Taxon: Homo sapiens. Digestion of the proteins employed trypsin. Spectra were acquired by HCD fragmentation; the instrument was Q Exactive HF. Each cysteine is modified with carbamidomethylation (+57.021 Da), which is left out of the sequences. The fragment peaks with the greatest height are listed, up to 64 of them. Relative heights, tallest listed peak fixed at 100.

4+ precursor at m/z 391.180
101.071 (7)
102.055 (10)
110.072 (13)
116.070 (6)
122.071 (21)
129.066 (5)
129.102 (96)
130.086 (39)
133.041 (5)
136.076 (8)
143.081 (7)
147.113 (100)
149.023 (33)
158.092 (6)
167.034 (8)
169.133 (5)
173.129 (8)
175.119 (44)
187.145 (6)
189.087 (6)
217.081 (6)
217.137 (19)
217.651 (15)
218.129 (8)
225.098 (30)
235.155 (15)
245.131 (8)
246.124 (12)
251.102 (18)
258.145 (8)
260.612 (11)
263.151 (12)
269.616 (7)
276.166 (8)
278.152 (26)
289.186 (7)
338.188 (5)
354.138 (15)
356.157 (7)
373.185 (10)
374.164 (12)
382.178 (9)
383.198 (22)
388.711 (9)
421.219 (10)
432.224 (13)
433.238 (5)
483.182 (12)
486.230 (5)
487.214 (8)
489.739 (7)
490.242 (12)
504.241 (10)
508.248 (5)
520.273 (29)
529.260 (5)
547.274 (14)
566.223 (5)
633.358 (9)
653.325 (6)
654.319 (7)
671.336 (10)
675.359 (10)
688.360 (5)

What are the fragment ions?
147.113 y(1)+ | 289.186 y(3)+ | 547.274 y(5)+ | 675.359 y(6)+ | 338.188 y(6)++ | 388.711 y(7)++ | 432.224 y(8)++ | 489.739 y(9)++ | 225.098 b(2)+ | 354.138 b(3)+ | 483.182 b(4)+ | 129.102 y(1)-H2O+ | 130.086 y(1)-NH3+ | 529.260 y(5)-H2O+ | 566.223 b(5)-H2O+ | 102.055 imm. E | 110.072 imm. H

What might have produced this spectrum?
SHEETDSTKEEAAK, 99%

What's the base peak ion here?
At m/z 147.113: y(1)+, corresponding to the last residue (K), charge 1+.

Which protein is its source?
Secretogranin-3 (SCG3, Q8WXD2), residues 362 to 375.

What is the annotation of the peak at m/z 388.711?
m/z 388.711: y(7)++, the last 7 residues (TKEEAAK), charge 2+.